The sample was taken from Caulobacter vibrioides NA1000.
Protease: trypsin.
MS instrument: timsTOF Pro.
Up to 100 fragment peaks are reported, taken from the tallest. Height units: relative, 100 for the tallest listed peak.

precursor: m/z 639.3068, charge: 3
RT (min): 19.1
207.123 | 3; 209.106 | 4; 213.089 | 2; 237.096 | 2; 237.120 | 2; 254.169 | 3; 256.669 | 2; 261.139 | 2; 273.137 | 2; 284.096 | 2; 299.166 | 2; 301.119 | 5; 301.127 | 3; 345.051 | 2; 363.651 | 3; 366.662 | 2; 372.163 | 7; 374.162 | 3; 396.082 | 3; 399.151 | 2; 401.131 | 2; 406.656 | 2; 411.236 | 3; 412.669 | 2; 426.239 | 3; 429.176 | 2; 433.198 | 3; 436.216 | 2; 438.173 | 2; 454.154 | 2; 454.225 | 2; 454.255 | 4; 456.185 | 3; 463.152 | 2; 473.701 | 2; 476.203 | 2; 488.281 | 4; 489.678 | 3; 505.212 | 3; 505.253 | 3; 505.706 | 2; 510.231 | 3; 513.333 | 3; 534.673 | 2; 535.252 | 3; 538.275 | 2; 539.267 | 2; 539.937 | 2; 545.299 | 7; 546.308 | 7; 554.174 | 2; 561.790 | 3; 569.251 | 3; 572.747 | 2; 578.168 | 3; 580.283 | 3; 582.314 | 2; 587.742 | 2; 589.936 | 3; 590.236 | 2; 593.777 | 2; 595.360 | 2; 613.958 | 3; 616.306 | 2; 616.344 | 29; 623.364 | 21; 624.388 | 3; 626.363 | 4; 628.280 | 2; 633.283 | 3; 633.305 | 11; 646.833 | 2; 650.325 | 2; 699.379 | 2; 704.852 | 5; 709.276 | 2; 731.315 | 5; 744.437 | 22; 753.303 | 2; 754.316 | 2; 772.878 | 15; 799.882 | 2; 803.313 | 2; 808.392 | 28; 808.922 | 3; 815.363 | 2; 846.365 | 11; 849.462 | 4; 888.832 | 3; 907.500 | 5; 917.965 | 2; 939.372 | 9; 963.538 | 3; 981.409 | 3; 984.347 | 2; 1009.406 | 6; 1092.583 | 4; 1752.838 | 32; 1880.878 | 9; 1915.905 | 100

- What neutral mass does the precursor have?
  Computed: 1914.899 Da. Method: (m/z − 1.00728) × 3.

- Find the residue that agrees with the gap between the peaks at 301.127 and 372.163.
  Taking the difference yields 71.036, in agreement with alanine (A), residue mass 71.037.

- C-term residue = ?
  Arginine, written R.

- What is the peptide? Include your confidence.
  * YHAHDEANAYKAGEAIR: 0.99

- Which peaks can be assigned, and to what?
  {"273.14": "a2", "301.13": "b2", "372.16": "b3", "412.67": "b7^2", "454.26": "y8^2", "488.28": "y4", "505.21": "b9^2", "538.28": "y10-NH3^2", "539.27": "y15^3", "545.30": "y5", "582.31": "y11^2", "616.34": "y6", "633.31": "prec-H2O^3", "646.83": "y12^2", "744.44": "y7", "753.30": "b6", "772.88": "y14^2", "799.88": "y15-NH3^2", "808.39": "y15^2", "907.50": "y8", "1009.41": "b9", "1092.58": "y10", "1752.84": "y16", "1915.91": "prec"}